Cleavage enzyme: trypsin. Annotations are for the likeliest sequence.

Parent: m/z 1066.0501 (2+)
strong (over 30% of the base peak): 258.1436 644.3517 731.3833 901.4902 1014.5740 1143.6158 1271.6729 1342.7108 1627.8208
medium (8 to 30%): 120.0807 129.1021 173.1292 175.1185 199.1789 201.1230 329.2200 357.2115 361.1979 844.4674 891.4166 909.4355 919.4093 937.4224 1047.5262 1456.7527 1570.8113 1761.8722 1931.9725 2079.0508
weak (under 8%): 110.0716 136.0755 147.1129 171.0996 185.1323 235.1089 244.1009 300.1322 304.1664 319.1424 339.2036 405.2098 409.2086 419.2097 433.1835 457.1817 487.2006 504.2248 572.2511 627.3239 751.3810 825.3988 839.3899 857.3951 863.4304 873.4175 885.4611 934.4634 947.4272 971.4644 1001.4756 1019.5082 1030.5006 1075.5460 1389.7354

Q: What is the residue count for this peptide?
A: A total of 20 residues.

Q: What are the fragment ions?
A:
mz,ion
175.1185,y1
361.1979,y2
644.3517,y5
731.3833,y6
844.4674,y7
901.4902,y8
1014.5740,y9
1143.6158,y10
1271.6729,y11
1342.7108,y12
1456.7527,y13
1627.8208,y15
201.1230,b2
258.1436,b3
357.2115,b4
627.3239,y5-NH3
339.2036,b4-H2O
971.4644,b10-NH3
173.1292,a2
329.2200,a4
300.1322,int(NNA)
304.1664,int(GVF)
319.1424,int(FGN)
433.1835,int(FGNN)
120.0807,immonium F

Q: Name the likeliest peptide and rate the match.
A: SIGVFGNNAQEIGLSPSVWR
Confidence: 0.99

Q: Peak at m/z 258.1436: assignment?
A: m/z 258.1436 is b3: the first 3 residues (SIG), charge 1+.